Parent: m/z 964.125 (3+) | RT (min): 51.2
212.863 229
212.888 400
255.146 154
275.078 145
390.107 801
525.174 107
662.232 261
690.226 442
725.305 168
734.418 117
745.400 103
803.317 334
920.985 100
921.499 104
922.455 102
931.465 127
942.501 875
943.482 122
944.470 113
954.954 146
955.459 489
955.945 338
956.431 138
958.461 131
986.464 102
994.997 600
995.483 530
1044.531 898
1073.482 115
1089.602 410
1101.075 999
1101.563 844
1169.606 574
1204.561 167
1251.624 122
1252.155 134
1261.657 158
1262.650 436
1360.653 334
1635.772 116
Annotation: 1101.075 y18++; 1044.531 y17++; 390.107 b3; 994.997 y16++; 1169.606 y19++; 690.226 b5; 1089.602 y9; 803.317 b6; 255.146 y2-NH3; 275.078 b2; 958.461 precursor-NH3+++; 734.418 y6; 745.400 y12++; 922.455 y15-NH3++; 986.464 y16-NH3++
Interpretation: C(cam)NDYHLVQQNEREDNQLYIVSPR (prob. 90%)
Mods: carbamidomethylation on C1
Formula: C122H188N38O42S
Theoretical neutral mass: 2889.3464 Da
Cleavages seen: 9 of 22
Taxon: Dreissena polymorpha
Stretches of unproven order: C1-N2, Q8-E11, R12-D14, N15-L17, Y18-R23

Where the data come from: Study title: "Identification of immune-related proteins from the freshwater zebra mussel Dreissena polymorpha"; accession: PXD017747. Sampled organism(s): Dreissena polymorpha. Peptides were generated by digestion with trypsin. MS instrument: Q Exactive HF.